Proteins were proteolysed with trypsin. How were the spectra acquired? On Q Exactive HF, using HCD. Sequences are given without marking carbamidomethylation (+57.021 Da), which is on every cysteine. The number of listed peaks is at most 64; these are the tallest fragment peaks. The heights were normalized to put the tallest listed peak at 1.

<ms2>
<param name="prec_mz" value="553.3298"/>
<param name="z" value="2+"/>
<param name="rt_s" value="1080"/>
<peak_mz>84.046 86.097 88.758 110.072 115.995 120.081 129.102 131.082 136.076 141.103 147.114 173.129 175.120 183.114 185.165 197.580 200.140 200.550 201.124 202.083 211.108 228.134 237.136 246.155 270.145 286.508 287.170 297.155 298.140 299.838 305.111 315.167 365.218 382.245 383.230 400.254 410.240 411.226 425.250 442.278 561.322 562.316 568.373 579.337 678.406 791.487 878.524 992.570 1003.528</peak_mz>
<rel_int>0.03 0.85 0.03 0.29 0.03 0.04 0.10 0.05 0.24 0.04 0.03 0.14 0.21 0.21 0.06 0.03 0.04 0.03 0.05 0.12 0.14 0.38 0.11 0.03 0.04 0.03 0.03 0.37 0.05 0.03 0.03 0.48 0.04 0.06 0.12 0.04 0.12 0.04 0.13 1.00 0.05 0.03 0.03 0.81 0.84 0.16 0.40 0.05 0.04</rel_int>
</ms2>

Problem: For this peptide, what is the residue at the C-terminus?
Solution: Arginine [R].

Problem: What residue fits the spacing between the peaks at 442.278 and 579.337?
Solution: The distance between the peaks is 137.059, which fits the residue mass of histidine (H), 137.059.

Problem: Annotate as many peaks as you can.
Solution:
  175.120 y1
  442.278 y4
  579.337 y5
  678.406 y6
  791.487 y7
  878.524 y8
  992.570 y9
  228.134 b2
  315.167 b3
  425.250 y4-NH3
  562.316 y5-NH3
  211.108 b2-NH3
  297.155 b3-H2O
  298.140 b3-NH3
  410.240 b4-H2O
  411.226 b4-NH3
  200.140 a2
  287.170 a3
  173.129 SI-CO internal
  183.114 SI-H2O internal
  201.124 SI internal
  202.083 NS internal
  237.136 VH internal
  86.097 L/I immonium
  110.072 H immonium

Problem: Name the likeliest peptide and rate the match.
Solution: LNSIVHPAVR (firm, 99%)

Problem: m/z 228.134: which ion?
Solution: It is b2 at m/z 228.134: the first 2 residues (LN), charge 1+.

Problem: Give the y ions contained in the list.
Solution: y1, y4, y5, y6, y7, y8 and y9.

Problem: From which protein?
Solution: Dephospho-CoA kinase (SMACR_06457, A0A8S8ZNR2), residues 105 to 114.

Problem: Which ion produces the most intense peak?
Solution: m/z 442.278 is labelled y4, which refers to the last 4 residues (PAVR), charge 1+.